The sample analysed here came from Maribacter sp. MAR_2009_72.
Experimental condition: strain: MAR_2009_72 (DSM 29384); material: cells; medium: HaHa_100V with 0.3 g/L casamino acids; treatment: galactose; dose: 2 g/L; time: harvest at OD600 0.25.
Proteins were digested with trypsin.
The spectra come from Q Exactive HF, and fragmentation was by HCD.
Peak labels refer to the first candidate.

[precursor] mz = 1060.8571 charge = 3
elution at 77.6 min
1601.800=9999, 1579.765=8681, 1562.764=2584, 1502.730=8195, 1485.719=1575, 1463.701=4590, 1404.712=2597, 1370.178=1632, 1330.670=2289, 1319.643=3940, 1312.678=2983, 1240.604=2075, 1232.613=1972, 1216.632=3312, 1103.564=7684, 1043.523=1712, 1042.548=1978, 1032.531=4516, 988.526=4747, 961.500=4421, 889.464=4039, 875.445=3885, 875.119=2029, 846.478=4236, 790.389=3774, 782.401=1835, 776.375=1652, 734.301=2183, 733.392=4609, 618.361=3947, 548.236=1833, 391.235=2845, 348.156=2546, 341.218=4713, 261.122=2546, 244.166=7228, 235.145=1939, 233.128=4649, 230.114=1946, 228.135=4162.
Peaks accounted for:
228.135	int LN
233.128	int PY-CO
235.145	a2
244.166	y2
261.122	int PY
348.156	int PYS
391.235	y3
548.236	int PYSEA
618.361	y5
733.392	y6
776.375	b6
790.389	y14++
846.478	y7
889.464	b7
961.500	y8
988.526	b8
1032.531	y9
1103.564	b9
1216.632	b10
1232.613	y11
1312.678	b11-H2O
1319.643	y12
1330.670	b11
1485.719	b13-NH3
1502.730	b13
1562.764	y14-NH3
1579.765	y14
1601.800	b14
First choice: VYTFQHLVDLNGDVPYSEAADIN[Deamidated]NLFPK
P(correct): 0.95
PTMs: deamidation on N23 | Monoisotopic mass: 3179.5451 Da | Intensity explained: 79% | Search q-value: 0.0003 | Observed mass: 3179.549 Da